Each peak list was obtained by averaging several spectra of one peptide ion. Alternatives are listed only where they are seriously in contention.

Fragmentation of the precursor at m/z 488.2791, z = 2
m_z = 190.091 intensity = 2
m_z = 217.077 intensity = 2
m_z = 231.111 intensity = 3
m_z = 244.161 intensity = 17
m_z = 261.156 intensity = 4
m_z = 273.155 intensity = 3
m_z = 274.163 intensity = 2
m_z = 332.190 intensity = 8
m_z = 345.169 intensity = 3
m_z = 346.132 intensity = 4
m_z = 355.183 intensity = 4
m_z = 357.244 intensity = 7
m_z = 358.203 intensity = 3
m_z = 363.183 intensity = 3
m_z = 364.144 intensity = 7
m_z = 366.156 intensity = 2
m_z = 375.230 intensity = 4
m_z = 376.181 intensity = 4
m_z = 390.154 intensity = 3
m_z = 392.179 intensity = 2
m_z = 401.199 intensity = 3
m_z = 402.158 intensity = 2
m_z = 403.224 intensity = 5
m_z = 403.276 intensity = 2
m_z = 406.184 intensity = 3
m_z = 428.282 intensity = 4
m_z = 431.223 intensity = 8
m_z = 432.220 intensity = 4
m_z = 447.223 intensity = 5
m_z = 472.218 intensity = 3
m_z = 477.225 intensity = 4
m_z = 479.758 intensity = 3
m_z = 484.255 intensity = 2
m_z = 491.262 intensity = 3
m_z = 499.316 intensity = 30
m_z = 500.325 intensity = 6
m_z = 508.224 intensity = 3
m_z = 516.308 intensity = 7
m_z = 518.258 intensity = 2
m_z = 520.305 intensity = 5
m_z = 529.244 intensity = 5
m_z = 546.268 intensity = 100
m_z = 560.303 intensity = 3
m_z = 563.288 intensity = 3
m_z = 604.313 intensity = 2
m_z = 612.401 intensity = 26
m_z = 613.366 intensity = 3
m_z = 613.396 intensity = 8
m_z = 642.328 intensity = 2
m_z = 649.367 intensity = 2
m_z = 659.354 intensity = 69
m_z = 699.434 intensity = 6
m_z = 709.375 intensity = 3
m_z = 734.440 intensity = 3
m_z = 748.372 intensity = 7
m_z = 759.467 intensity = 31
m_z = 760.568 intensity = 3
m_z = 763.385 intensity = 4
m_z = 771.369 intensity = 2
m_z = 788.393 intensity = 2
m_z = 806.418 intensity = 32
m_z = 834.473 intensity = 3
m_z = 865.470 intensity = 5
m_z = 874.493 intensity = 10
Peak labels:
b2: 217.08
y2: 244.16
internal FLA: 332.19
b3-H2O: 346.13
y3: 357.24
b3: 364.14
internal DFL: 376.18
internal FLAA: 403.22
y4: 428.28
internal DFLA: 447.22
b4: 477.23
precursor-NH3^2+: 479.76
y5: 499.32
y5 iso1: 500.33
y6: 612.40
y6 iso1: 613.40
y7: 759.47
y8: 874.49
Peptide candidates:
- TDFLAALPK (secure, 99%)
Molecular formula: C46H74N10O13
Theoretical neutral mass: 974.5437 Da
Bonds covered: 7 of 8
Stretches of unproven order: P8-K9

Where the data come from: The biological source of the sample is Zea mays. Precursor fragmentation: CID.